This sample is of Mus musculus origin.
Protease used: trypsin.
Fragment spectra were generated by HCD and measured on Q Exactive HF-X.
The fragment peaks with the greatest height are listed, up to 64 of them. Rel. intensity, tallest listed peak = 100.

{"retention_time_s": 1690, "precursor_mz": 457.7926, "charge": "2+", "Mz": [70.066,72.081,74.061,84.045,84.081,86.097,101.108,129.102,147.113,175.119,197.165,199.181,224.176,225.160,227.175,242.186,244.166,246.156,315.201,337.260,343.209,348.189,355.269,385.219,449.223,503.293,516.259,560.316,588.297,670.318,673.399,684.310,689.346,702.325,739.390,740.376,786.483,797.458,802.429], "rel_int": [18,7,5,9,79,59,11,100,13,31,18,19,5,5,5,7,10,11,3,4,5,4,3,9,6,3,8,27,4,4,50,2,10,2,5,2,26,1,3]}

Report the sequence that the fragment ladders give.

The precursor ion (m/z 457.7926, charge 2+) has a neutral mass of 913.571 Da.

The y series is read from the C-terminus and starts from water plus a proton (19.018):
y1 175.119: +156.101 = R
y(n) 503.293: +328.174 = a stretch that the mass alone does not identify
y(n) 560.316: +57.023 = G
y(n) 673.399: +113.083 = L/I
y(n) 786.483: +113.084 = L/I
The whole peptide (MH+) lies 128.09 above the last y ion, matching K

b series | from N-terminus | start H+ (1.007):
b2 242.186: +241.179 = tentatively K + L/I, order unknown
b3 355.269: +113.083 = L/I

Reading, N- to C-terminus: KLLG(328.174 Da)R (unresolved stretches are given as masses). Leu and Ile weigh the same, so both are written L.

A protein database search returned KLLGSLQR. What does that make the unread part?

328.174 Da is SLQ, whose residues add up to 328.175.
Total: 913.571 Da calculated, 913.571 Da from the precursor.

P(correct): 0.99
Matched peaks:
immonium Q-NH3: 84.045
immonium K-NH3: 84.081
immonium L/I: 86.097
a1: 101.108
y1: 175.119
b2-H2O: 224.176
b2-NH3: 225.160
b2: 242.186
b3-H2O: 337.260
b3: 355.269
y4: 503.293
y5: 560.316
y6: 673.399
y7: 786.483